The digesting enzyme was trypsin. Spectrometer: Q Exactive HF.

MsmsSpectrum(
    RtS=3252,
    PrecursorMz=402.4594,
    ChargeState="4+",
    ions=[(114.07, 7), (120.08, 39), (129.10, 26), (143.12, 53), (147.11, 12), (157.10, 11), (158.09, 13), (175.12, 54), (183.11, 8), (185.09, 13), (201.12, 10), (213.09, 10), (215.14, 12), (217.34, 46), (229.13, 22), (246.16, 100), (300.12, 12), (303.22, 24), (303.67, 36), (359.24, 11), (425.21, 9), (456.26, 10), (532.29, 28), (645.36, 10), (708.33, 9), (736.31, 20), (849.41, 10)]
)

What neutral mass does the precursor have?
Using (m/z − 1.00728) × 4, the mass is 1605.808 Da.

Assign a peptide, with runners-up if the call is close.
{"SPDLDAHLVGENIAR": "99%"}

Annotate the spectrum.
157.10: a_2
158.09: y_1-NH3
175.12: y_1
185.09: b_2
213.09: PD internal
229.13: y_2-NH3
246.16: y_2
300.12: b_3
359.24: y_3
425.21: b_8++
456.26: y_4-NH3
645.36: y_12-H2O++
708.33: b_14-NH3++
736.31: b_7
849.41: b_8

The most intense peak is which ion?
The annotation at m/z 246.16 is y_2, which stands for the last 2 residues (AR), charge 1+.

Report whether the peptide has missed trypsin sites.
It has none.

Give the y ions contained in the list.
y1, y2 and y3.

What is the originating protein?
Small ribosomal subunit protein uS3 (rpsC, P59186), residues 107 to 121.